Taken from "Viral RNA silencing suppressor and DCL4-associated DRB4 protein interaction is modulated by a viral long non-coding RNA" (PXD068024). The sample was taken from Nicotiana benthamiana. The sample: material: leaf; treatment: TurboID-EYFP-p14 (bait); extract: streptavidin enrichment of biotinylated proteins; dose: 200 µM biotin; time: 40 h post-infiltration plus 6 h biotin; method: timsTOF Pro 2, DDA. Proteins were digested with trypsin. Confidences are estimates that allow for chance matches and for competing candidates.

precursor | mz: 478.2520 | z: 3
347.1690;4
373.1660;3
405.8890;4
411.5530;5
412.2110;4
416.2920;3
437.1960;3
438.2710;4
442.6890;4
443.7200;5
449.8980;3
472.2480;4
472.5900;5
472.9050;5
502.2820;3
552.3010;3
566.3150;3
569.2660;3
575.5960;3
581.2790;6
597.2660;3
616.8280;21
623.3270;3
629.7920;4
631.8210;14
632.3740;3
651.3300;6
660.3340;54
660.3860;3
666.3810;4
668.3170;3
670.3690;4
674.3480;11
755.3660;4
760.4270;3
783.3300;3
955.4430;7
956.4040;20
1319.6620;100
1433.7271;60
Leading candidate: IGSDSHLGEVYKK (0.99)
Modified residues: none
Formula: C63H101N17O21
Calculated monoisotopic mass: 1431.7358 Da
Mass error: -1.1 ppm
Bonds covered: 6 of 12
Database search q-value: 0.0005
Order not fixed by the main ion series: S3-D4, S5-H6, L7-G8, E9-V10, Y11-K13
Labelled peaks: {"y(12)": 1319.6620, "y(12)^2+": 660.3340, "y(11)^2+": 631.8210, "y(12)-18^2+": 651.3300, "prec-18^3+": 472.2480, "y(5)": 666.3810, "y(3)": 438.2710, "b(4)": 373.1660, "b(6)": 597.2660, "a(6)": 569.2660}